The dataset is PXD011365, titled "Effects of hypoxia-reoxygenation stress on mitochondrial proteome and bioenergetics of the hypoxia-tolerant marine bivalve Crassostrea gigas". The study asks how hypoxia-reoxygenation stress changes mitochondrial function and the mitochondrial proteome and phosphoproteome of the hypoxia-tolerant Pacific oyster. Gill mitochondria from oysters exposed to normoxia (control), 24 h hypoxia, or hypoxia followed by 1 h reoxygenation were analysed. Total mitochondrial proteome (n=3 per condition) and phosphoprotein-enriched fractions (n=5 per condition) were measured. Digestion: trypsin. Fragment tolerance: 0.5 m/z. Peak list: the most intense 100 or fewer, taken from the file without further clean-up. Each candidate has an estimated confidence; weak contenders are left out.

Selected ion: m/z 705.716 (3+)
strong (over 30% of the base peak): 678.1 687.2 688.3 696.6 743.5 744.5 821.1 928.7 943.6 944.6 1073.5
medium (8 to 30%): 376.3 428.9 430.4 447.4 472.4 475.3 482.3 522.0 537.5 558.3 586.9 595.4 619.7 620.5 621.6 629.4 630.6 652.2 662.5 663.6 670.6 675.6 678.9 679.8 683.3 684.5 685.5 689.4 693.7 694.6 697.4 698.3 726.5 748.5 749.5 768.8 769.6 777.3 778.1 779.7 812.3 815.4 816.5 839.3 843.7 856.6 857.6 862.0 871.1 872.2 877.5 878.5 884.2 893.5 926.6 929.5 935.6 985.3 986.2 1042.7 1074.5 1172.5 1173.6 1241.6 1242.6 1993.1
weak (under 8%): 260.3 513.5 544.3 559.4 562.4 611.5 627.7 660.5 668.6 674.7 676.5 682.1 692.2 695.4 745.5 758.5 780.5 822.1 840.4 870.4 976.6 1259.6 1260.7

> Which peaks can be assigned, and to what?
y2 +LK 260.3
y4 +GL 430.4
y5 +Q 558.3
y6 +A 629.4
y7 +N 743.5
y8 +I 856.6
y8^2 428.9
y9 +S 943.6
y9^2 472.4
y10 +V 1042.7
y10^2 522.0
y13^2 +EPV 684.5
y15^2 +GE 777.3
y16^2 +S 821.1
y17^2 +V 870.4
b3 +IDF 376.3
b4 +V 475.3
b5 +S 562.4
b7 +GE 748.5
b8 +E 877.5
b10 +PV 1073.5
b10^2 537.5
b11 +V 1172.5
b11^2 586.9
b12 +S 1259.6
b13^2 +I 687.2
b15^2 +NA 779.7
b16^2 +Q 843.7
b17^2 +G 872.2
b18^2 +L 928.7
b19^2 +L 985.3
y7-17 726.5
y9-17 926.6
y13-18^2 675.6
b5-18 544.3
b12-18 1241.6
b12-18^2 621.6
b13-18^2 678.1
a4 447.4
y5 isotope 559.4
y7 isotope 744.5
b7 isotope 749.5
y8 isotope 857.6
b8 isotope 878.5
y9 isotope 944.6
b10 isotope 1074.5
b11 isotope 1173.6
b12-18 isotope 1242.6
b12 isotope 1260.7

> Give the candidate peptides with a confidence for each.
IDFVSGEEPVVSINAQGLLK, confident